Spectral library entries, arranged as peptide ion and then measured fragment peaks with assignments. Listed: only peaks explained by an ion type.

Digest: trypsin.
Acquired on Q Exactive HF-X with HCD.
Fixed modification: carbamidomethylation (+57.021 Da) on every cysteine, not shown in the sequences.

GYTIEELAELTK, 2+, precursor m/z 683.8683
[129.104,20%] y1-H2O
[130.088,12%] y1-NH3
[136.078,50%] imm. Y
[147.115,29%] y1
[187.147,49%] int. TI-CO
[193.100,68%] a2
[197.131,10%] int. TI-H2O
[215.142,20%] int. TI
[221.095,41%] b2
[243.137,9%] int. IE
[248.164,19%] y2
[304.133,43%] b3-H2O
[314.176,7%] int. ELA
[322.144,49%] b3
[361.250,16%] y3
[372.181,7%] int. IEE
[417.218,14%] b4-H2O
[443.220,5%] int. EELA
[490.293,19%] y4
[561.332,26%] y5
[674.418,23%] y6
[674.860,7%] p-H2O++
[803.461,38%] y7
[914.496,12%] y8-H2O
[932.505,100%] y8
[1045.593,27%] y9
[1146.640,18%] y10
Confidence: 0.99